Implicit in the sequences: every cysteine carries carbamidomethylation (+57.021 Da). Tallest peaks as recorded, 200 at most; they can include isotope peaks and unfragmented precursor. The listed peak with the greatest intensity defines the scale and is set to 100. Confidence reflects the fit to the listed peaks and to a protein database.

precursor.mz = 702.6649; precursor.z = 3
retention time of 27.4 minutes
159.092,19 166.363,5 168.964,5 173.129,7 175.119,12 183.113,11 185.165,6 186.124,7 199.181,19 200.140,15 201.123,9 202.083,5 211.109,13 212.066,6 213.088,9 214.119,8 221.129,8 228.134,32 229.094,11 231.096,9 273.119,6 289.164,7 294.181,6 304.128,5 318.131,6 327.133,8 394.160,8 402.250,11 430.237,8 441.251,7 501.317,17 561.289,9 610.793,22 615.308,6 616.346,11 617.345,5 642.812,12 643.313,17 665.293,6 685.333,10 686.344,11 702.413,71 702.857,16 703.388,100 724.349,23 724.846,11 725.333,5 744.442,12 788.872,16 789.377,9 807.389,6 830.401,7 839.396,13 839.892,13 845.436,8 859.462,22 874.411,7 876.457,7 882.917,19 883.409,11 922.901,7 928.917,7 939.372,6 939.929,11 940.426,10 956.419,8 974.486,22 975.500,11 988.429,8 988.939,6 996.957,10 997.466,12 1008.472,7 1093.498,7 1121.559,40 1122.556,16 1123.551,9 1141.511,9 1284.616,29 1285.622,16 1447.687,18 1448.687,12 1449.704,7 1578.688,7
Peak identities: y1 (175.119) | a2 (200.140) | internal NS (202.083) | b2-NH3 (211.109) | internal TE-H2O (213.088) | b2 (228.134) | internal NN (229.094) | internal TE (231.096) | y2 (289.164) | internal STE (318.131) | internal YY (327.133) | internal TEY (394.160) | y3 (402.250) | y7++ (430.237) | y4 (501.317) | y9++ (561.289) | y5 (616.346) | y5 isotope (617.345) | y10++ (642.812) | y10++ isotope (643.313) | y11++ (724.349) | y11++ isotope (724.846) | y6 (744.442) | y12++ (788.872) | y12++ isotope (789.377) | y13-H2O++ (830.401) | y13++ (839.396) | y13++ isotope (839.892) | y7 (859.462) | y14-NH3++ (874.411) | y14++ (882.917) | y15++ (939.929) | y15++ isotope (940.426) | y8 (974.486) | y16-NH3++ (988.429) | y16-NH3++ isotope (988.939) | y16++ (996.957) | y16++ isotope (997.466) | y9 (1121.559) | y9 isotope (1122.556) | y9 2nd isotope (1123.551) | y10 (1284.616) | y10 isotope (1285.622) | y11 (1447.687) | y11 isotope (1448.687)
First choice: INNSTEYYFDDKDVLNR
Estimated confidence: near certain, 99%
Alternatives: none
Calculated monoisotopic mass: 2104.9702 Da
Mass error: +1.3 ppm
Intensity explained: 55%
Cleavages seen: 16 of 16
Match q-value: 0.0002
Measured neutral mass: 2104.973 Da

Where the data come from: Conditions of this sample: organism: Plasmodium falciparum; strain: NF54; extract: streptavidin pull-down of biotinylated proteins; method: nanoLC-MS/MS Orbitrap Exploris 480 DDA positive mode. The protease used was trypsin. Precursor fragmentation: HCD.